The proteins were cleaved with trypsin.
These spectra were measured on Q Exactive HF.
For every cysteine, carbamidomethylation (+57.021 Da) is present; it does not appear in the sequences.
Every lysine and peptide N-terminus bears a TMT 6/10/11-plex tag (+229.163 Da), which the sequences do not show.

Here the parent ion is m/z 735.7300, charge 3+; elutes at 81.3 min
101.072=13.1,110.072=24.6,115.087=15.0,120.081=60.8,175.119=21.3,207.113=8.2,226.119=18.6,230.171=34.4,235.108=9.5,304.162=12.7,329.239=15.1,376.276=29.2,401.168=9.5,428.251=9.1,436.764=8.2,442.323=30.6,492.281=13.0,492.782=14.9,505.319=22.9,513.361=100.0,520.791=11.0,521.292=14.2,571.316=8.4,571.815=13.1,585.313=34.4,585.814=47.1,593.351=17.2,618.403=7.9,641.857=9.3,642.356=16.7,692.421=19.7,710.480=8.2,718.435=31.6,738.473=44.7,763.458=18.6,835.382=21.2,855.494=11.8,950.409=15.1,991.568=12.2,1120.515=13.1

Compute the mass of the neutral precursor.
2204.168 Da, calculated as (m/z − 1.00728) × 3.

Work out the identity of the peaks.
175.119 -> y1+ +R, 304.162 -> y2+ +E, 835.382 -> y7+, 950.409 -> y8+ +D, 1120.515 -> y10+ +GL, 329.239 -> b1+ +V, 442.323 -> b2+ +L, 513.361 -> b3+ +A, 738.473 -> b5+ +PQ, 710.480 -> a5+, 101.072 -> imm(Q), 120.081 -> imm(F), 230.171 -> cleaved tag

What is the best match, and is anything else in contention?
VLAPQISFGLDVSSEEER
Posterior probability: 99%
Close rivals: none